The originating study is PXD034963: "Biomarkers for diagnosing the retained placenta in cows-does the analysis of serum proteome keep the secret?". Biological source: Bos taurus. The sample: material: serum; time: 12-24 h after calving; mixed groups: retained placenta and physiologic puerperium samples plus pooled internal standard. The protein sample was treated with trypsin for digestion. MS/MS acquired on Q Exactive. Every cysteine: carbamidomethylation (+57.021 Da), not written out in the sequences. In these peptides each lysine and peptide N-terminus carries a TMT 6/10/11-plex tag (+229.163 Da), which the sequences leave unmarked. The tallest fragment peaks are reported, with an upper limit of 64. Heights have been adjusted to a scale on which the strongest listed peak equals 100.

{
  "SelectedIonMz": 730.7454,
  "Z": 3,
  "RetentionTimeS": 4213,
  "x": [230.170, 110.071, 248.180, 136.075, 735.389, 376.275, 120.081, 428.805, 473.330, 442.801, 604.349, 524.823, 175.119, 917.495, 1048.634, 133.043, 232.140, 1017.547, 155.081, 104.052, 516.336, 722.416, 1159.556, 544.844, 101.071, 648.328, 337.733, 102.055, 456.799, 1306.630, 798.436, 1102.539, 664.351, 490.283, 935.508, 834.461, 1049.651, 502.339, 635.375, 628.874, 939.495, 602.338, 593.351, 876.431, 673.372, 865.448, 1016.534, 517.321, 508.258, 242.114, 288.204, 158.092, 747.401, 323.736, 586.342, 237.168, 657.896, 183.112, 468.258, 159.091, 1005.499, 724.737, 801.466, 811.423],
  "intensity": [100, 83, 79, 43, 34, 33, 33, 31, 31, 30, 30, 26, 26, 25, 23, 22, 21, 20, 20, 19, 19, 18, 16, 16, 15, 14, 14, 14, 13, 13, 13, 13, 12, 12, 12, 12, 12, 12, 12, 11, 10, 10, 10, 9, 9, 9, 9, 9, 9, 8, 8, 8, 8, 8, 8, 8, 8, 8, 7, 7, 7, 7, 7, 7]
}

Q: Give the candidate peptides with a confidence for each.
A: KSPIFGPEEVTSVEGR
Confidence: 99%
Next best: none

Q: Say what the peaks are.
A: 230.170 cleaved tag | 120.081 immonium F | 442.801 b(4)++ | 175.119 y(1) | 232.140 y(2) | 516.336 b(5)++ | 722.416 b(9)++ | 1159.556 y(11) | 544.844 b(6)++ | 648.328 y(6) | 337.733 b(2)++ | 102.055 immonium E | 1306.630 y(12) | 1102.539 y(10) | 876.431 y(8) | 158.092 y(1)-NH3 | 747.401 y(7) | 657.896 b(8)++ | 1005.499 y(9) | 724.737 precursor-H2O+++

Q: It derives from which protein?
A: Polymeric immunoglobulin receptor (PIGR, P81265), residues 19 to 34.

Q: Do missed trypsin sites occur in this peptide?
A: Yes, 1; the enzyme did not cut after K1.

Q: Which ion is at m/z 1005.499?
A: m/z 1005.499 is due to y(9), that is, the last 9 residues (EEVTSVEGR), charge 1+.